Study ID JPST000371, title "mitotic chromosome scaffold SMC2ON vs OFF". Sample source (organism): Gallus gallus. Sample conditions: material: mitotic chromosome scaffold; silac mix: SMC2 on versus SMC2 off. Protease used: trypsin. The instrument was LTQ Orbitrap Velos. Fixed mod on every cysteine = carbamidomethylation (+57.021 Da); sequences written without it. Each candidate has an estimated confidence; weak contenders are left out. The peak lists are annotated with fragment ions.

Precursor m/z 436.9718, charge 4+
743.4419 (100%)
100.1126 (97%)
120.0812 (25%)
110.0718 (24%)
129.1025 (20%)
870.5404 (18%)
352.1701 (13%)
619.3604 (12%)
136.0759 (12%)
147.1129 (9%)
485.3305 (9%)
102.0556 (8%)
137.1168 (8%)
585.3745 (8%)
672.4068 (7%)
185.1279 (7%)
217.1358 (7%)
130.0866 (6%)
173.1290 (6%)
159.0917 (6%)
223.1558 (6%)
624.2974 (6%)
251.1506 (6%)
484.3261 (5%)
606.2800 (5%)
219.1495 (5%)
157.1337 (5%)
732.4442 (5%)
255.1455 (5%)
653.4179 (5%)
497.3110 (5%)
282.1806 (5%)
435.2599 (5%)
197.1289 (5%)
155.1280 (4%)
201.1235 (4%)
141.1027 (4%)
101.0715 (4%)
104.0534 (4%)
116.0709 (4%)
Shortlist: no confident match